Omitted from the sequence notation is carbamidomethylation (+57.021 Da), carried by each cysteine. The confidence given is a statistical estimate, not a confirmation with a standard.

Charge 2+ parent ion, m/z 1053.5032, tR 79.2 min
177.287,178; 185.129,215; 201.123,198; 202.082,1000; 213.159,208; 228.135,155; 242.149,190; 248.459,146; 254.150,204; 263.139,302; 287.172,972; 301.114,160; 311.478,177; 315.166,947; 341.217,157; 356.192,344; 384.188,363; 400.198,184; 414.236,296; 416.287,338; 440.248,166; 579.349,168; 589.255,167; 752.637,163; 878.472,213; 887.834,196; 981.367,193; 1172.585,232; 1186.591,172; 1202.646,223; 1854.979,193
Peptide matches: {"SGGLVYEYTEEANNYGLVK": 0.90}
Explained intensity: 46%
Bond coverage: 6 of 18
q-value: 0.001
Source protein: Probable 1,3-beta-glucanosyltransferase GAS3 (GAS3, Q03655)
Location: 310-328
Observed mass: 2104.992 Da
Termini: one end was not made by the enzyme
Residues whose order the peaks leave open: S1-G3, Y6-E11, A12-N14, G16-K19
Interpreted peaks:
177.287,178 unknown; 185.129,215 unknown; 201.123,198 unknown; 202.082,1000 b3; 213.159,208 unknown; 228.135,155 internal-GGL; 242.149,190 unknown; 248.459,146 unknown; 254.150,204 unknown; 263.139,302 unknown; 287.172,972 a4; 301.114,160 unknown; 311.478,177 unknown; 315.166,947 b4; 341.217,157 unknown; 356.192,344 unknown; 384.188,363 unknown; 400.198,184 unknown; 414.236,296 b5; 416.287,338 y4; 440.248,166 unknown; 579.349,168 y5; 589.255,167 unknown; 752.637,163 unknown; 878.472,213 y8; 887.834,196 unknown; 981.367,193 unknown; 1172.585,232 unknown; 1186.591,172 unknown; 1202.646,223 unknown; 1854.979,193 unknown

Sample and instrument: The material is from Saccharomyces cerevisiae. Conditions of this sample: medium: YPD. Peptides were produced with trypsin as the protease. These spectra were measured on Q Exactive HF.